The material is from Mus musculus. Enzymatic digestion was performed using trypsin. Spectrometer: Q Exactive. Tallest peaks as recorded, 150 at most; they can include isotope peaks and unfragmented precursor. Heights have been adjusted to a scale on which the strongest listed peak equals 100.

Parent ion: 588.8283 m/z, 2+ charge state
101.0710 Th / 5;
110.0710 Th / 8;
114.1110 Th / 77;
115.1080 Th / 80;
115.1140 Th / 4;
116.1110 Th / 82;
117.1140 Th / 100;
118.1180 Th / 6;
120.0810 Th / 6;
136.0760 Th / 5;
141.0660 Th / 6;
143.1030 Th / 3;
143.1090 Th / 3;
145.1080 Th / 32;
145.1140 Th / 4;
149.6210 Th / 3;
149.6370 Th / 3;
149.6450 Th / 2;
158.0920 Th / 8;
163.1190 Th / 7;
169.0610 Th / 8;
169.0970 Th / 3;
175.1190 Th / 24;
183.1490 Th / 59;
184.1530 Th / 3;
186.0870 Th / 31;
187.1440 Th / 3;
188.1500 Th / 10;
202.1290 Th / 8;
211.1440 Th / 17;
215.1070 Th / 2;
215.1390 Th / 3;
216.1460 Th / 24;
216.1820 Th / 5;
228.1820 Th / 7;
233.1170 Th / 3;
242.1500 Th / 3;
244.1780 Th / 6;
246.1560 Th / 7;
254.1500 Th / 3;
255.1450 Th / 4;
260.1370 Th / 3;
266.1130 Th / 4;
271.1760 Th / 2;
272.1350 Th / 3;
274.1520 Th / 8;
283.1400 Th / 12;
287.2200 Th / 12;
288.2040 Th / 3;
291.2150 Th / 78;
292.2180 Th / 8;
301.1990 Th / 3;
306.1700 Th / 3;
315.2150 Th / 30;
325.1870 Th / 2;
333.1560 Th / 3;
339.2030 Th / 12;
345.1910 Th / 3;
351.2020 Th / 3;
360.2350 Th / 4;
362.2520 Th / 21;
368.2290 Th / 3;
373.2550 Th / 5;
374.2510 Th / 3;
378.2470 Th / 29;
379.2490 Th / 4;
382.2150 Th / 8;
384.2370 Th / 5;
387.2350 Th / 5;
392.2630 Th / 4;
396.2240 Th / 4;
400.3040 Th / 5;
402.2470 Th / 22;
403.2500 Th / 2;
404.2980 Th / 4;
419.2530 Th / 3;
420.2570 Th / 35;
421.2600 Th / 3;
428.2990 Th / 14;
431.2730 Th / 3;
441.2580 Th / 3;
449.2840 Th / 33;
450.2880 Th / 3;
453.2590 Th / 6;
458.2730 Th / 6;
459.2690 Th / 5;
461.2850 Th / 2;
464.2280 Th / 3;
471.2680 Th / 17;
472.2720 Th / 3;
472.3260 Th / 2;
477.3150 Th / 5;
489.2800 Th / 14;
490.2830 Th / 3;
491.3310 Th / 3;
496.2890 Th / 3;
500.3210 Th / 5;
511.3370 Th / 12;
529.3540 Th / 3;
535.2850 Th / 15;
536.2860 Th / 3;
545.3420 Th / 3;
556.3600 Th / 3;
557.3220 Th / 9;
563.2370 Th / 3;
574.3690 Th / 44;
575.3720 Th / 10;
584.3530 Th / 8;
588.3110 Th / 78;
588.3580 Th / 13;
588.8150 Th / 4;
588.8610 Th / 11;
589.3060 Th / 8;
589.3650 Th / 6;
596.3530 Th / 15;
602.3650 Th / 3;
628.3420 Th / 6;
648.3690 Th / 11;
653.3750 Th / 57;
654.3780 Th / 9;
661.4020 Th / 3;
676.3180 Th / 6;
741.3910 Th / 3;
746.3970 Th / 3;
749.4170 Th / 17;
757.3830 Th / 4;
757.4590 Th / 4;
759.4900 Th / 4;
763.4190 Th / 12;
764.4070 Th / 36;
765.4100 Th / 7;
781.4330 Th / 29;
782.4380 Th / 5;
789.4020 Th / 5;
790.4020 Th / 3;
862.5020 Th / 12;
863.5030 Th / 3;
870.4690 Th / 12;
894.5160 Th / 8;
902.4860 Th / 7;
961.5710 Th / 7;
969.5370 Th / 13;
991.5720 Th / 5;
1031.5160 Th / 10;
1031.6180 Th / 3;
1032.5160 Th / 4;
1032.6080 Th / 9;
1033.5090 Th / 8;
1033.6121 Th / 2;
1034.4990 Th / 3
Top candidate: ANPIQGFSAK[iTRAQ4plex]
Posterior probability: 99%
Other possibilities: n/a
PTMs: an iTRAQ 4-plex tag on K10
Elemental formula: C50[13C]3H85N14[15N]O15
Theoretical neutral mass: 1175.6421 Da
Explained intensity: 47%
Cleavages seen: 8 of 9
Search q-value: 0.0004
From protein: Cytochrome c oxidase subunit 4 isoform 1, mitochondrial (Cox4i1, P19783)
Measured neutral mass: 1175.642 Da
Explained peaks: tag reporter = 117.1140; tag reporter = 116.1110; tag reporter = 115.1080; y(1) = 291.2150; tag reporter = 114.1110; y(5) = 653.3750; y(6)-NH3 = 764.4070; y(3) = 449.2840; tag ion = 145.1080; b(2) = 186.0870; y(6) = 781.4330; y(2) = 362.2520; y(4) = 596.3530; PIQ internal = 339.2030; b(3) = 283.1400; y(6)-H2O = 763.4190; y(5) 13C = 654.3780; y(1) 13C = 292.2180; y(7) = 894.5160; b(2)-NH3 = 169.0610; a(2) = 158.0920; y(6)-H2O 2+ = 382.2150; y(6)-NH3 13C = 765.4100; imm. F = 120.0810; tag reporter 13C = 118.1180; y(6) 13C = 782.4380; y(8) = 991.5720; imm. Q = 101.0710; b(3)-NH3 = 266.1130; a(3) = 255.1450; tag reporter = 115.1140; b(4) = 396.2240; y(3)-H2O = 431.2730; y(3) 13C = 450.2880; QGF internal = 333.1560; a(4) = 368.2290; y(8) 2+ = 496.2890; NPI internal = 325.1870